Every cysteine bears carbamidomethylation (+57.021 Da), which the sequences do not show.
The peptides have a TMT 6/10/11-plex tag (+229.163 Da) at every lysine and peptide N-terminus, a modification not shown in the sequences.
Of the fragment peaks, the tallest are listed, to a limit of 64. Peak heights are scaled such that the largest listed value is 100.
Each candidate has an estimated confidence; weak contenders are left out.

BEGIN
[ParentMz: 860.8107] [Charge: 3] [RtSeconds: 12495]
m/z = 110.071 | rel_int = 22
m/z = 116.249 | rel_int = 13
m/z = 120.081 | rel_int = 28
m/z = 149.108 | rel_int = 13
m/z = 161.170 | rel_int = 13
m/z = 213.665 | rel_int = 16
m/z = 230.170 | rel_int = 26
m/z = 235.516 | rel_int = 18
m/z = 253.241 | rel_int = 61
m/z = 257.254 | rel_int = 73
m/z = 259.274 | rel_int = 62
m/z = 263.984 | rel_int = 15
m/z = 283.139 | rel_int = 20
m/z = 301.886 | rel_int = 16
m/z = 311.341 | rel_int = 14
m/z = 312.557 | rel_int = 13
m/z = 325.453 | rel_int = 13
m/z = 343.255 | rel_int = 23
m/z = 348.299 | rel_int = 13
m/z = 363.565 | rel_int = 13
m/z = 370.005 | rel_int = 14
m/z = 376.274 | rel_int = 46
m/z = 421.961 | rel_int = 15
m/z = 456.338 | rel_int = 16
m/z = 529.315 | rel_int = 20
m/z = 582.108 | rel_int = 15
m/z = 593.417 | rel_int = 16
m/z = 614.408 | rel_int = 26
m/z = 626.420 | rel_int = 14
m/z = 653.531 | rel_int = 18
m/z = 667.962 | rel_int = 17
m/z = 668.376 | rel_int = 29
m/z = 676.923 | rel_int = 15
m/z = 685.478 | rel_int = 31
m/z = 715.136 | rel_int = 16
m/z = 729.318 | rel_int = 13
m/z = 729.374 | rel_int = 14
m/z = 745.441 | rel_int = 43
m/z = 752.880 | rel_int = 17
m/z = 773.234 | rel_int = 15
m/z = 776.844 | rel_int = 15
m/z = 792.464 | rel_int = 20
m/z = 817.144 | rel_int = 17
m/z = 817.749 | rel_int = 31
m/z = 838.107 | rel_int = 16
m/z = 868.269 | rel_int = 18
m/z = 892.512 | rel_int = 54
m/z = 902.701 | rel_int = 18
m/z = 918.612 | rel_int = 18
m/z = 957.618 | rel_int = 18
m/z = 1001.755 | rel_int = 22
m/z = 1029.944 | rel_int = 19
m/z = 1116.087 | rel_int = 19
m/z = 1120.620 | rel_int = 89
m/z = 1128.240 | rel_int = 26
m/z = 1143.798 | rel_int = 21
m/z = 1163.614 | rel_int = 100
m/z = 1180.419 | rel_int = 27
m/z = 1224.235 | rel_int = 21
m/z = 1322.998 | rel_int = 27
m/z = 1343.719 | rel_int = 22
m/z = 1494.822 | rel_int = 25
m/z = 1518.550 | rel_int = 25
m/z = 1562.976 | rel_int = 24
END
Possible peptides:
1. LIASMFIDPSIPGQVNYEK	99%
Formula: C113[13C]8H192N24[15N]2O33S
Calculated mass: 2579.4075 Da
Error: +1.1 ppm
Explained intensity: 31%
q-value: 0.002
Order not shown by the fragments: A3-S4, I7-D8, P9-I11, P12-N16, Y17-E18
Ion assignments:
376.274	y1
668.376	y3
1163.614	y8
343.255	b1
456.338	b2
614.408	b4
745.441	b5
892.512	b6
1120.620	b8
283.139	PGQ internal
120.081	imm. F
230.170	whole tag

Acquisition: Material from Mytilus galloprovincialis was analysed. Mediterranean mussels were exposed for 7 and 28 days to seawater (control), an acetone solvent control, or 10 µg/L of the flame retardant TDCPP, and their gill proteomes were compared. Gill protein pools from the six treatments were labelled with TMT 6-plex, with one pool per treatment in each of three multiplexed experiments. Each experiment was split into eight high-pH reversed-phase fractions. Proteolysis was carried out with trypsin. The mass spectrometer used for acquisition was LTQ Orbitrap Elite.